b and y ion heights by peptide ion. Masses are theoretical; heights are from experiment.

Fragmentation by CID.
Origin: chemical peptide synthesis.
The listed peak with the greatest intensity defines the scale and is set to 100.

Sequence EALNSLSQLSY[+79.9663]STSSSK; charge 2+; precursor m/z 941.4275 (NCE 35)
314.171 1 b3+
321.177 4 y3+
408.209 7 y4+
428.214 3 b4+
509.257 7 y5+
515.246 3 b5+
584.250 2 y10++
596.289 33 y6+
627.766 2 y11++
628.330 7 b6+
684.308 1 y12++
715.362 3 b7+
727.824 2 y13++
784.846 15 y14++
839.318 28 y7+
841.388 23 y15++
843.421 8 b8+
876.906 3 y16++
926.350 61 y8+
956.505 5 b9+
1039.434 46 y9+
1043.537 5 b10+
1167.493 9 y10+
1254.525 100 y11+
1286.566 7 b11+
1367.609 16 y12+
1373.599 2 b12+
1454.641 17 y13+
1474.646 1 b13+
1561.678 3 b14+
1568.684 5 y14+
1648.710 1 b15+
1735.742 1 b16+

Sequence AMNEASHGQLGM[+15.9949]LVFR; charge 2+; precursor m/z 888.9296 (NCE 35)
322.187 5 y2+
421.256 5 y3+
534.340 5 y4+
587.313 10 y10++
630.830 10 y11++
666.348 15 y12++
730.869 15 y13++
738.397 35 y6+
741.298 30 b7+
787.891 30 y14++
798.320 15 b8+
801.874 100 b15++
851.481 20 y7+
853.411 15 y15++
926.378 20 b9+
979.539 15 y8+
1036.561 65 y9+
1039.463 25 b10+
1096.484 5 b11+
1173.620 25 y10+
1243.519 5 b12+
1260.652 20 y11+
1331.689 10 y12+
1356.604 5 b13+
1455.672 15 b14+
1602.740 10 b15+

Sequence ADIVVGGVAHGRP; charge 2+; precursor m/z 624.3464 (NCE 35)
272.172 3 y2+
300.155 18 b3+
329.193 13 y3+
375.704 4 y8++
399.224 25 b4+
425.238 17 y9++
466.252 22 y4+
474.772 18 y10++
498.292 11 b5+
531.314 37 y11++
537.289 23 y5+
555.314 4 b6+
566.815 100 b12++
588.828 2 y12++
612.335 4 b7+
636.358 6 y6+
693.379 23 y7+
711.404 8 b8+
750.401 89 y8+
782.441 6 b9+
849.469 51 y9+
919.500 15 b10+
948.537 7 y10+
976.521 3 b11+
1132.622 1 b12+

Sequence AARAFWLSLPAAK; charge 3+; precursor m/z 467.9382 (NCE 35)
293.682 6 y6++
299.183 1 b3+
350.224 17 y7++
352.187 22 b6++
386.240 34 y4+
408.729 100 b7++
443.263 7 y8++
452.245 17 b8++
499.324 22 y5+
508.787 16 b9++
517.288 6 b5+
557.314 3 b10++
586.356 86 y6+
628.351 1 b12++
630.367 2 y11++
699.440 9 y7+
703.367 17 b6+
816.452 5 b7+
885.519 4 y8+
903.484 1 b8+

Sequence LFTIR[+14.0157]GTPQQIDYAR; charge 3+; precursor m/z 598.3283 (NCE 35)
175.119 2 y1+
246.156 4 y2+
261.160 14 b2+
262.627 3 y4++
323.208 2 b5++
351.719 2 b6++
362.207 9 b3+
383.198 10 y6++
402.242 4 b7++
409.219 13 y3+
447.227 7 y7++
450.769 7 b8++
475.292 5 b4+
495.754 63 y8++
514.798 40 b9++
524.246 74 y4+
546.278 4 y9++
574.788 17 y10++
578.827 71 b10++
635.369 31 b11++
637.330 59 y5+
645.408 8 b5+
659.847 12 y11++
692.883 13 b12++
702.430 5 b6+
716.389 15 y12++
765.389 51 y6+
766.913 100 y13++
774.414 6 b13++
803.477 61 b7+
809.933 2 b14++
840.447 19 y14++
893.448 9 y7+
990.500 19 y8+
1028.589 6 b9+

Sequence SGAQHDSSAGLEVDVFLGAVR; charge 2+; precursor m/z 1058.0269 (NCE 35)
344.156 1 b4+
345.224 2 y3+
402.246 10 y4+
449.686 1 b10++
481.215 11 b5+
506.228 1 b11++
515.330 10 y5+
552.806 2 y10++
570.749 2 b12++
596.242 25 b6+
609.348 2 y11++
620.284 2 b13++
637.859 3 y12++
662.398 40 y6+
673.377 2 y13++
683.274 16 b7+
716.893 3 y14++
727.331 1 b15++
760.409 3 y15++
761.467 73 y7+
770.306 22 b8+
800.866 3 b16++
841.344 34 b9+
857.408 3 b17++
876.494 43 y8+
885.918 3 b18++
886.452 60 y17++
898.365 16 b10+
921.437 3 b19++
950.482 11 y18++
970.971 5 b20++
975.562 50 y9+
986.000 16 y19++
1011.449 45 b11+
1014.511 10 y20++
1104.605 68 y10+
1140.492 37 b12+
1217.689 34 y11+
1239.560 28 b13+
1274.710 100 y12+
1345.747 51 y13+
1354.587 46 b14+
1432.779 40 y14+
1453.655 30 b15+
1519.812 69 y15+
1600.724 13 b16+
1634.838 52 y16+
1713.808 14 b17+
1770.829 3 b18+
1771.897 12 y17+
1841.866 4 b19+
1940.935 12 b20+